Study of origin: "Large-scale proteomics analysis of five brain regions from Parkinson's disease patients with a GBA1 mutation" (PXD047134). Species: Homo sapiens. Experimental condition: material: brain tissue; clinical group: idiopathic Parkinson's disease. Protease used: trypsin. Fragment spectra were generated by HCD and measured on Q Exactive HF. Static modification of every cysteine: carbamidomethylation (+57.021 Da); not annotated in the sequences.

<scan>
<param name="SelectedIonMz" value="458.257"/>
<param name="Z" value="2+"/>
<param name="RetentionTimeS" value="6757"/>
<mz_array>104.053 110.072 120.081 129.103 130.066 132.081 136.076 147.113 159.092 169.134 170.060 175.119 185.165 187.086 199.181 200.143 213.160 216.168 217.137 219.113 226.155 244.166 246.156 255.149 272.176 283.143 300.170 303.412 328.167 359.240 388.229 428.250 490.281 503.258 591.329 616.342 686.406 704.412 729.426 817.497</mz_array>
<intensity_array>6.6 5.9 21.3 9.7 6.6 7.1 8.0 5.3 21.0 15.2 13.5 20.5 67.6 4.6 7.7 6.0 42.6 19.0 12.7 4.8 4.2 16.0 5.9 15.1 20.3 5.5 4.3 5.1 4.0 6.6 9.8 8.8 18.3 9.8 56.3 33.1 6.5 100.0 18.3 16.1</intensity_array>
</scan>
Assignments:
* 159.092 = imm W
* 175.119 = y1
* 272.176 = a2
* 300.170 = b2
* 388.229 = y3
* 503.258 = y4
* 616.342 = y5
* 729.426 = y6
Ranked matches:
1. WLLDNVR (prob. 99%)
Modified residues: none; Elemental formula: C42H66N12O11; Monoisotopic mass: 914.4974 Da; Matched intensity: 20%
Probably co-isolated: VLLTMIAR, 2+, precursor 458.79. Ions: b2 213.160, y2 246.156, y3 359.240, y4 490.281, y5 591.329, y6 704.412, y7 817.497